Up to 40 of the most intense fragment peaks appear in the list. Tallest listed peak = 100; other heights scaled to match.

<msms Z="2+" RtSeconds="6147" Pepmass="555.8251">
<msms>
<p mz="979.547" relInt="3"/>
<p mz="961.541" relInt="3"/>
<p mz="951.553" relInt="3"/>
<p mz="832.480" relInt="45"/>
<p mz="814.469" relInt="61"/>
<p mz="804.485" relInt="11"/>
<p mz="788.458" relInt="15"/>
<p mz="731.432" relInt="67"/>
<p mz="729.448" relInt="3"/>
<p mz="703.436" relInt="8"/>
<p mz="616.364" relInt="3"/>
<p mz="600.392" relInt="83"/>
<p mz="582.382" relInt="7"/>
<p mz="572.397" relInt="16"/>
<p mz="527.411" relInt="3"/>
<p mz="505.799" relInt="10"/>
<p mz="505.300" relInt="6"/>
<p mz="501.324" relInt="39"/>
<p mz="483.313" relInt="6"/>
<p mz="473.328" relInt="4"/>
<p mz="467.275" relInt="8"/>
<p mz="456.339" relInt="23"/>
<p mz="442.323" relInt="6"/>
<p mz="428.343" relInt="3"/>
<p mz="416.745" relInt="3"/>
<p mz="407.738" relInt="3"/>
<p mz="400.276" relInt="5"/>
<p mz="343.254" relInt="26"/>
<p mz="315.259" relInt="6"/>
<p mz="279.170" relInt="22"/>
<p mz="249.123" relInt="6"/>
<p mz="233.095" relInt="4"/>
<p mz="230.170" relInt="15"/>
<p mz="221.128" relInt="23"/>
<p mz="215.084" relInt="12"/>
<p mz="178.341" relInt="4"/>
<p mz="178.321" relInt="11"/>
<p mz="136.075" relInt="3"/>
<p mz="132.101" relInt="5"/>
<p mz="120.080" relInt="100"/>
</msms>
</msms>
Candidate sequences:
#1 [TMT6plex]-IGTVMTFL, probability 99%
Modified residues: a TMT 6/10/11-plex tag on the N-terminus; Calculated monoisotopic mass: 1109.6358 Da; Mass error: -0.1 ppm; Share of listed intensity explained: 85%; Cleavages seen: 7 of 7; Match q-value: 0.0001; Protein's organism: Homo sapiens; Measured neutral mass: 1109.636 Da; Order taken from the database: none
Fragment ions: 132.101: y1, 279.170: y2, 343.254: b1, 400.276: b2, 501.324: b3, 600.392: b4, 731.432: b5, 832.480: b6, 979.547: b7, 483.313: b3-H2O, 582.382: b4-H2O, 814.469: b6-H2O, 961.541: b7-H2O, 315.259: a1, 473.328: a3, 572.397: a4, 703.436: a5, 804.485: a6, 951.553: a7, 215.084: internal MT-H2O, 221.128: internal TF-CO, 233.095: internal MT, 249.123: internal TF, 120.080: immonium F, 230.170: whole tag

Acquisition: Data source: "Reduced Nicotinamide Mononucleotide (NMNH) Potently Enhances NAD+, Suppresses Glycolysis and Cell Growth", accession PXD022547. Taxonomy: Homo sapiens. Recorded for this sample: material: cultured cells. enzyme=trypsin. The mass spectrometer used was Orbitrap Fusion Lumos, with HCD as the fragmentation method.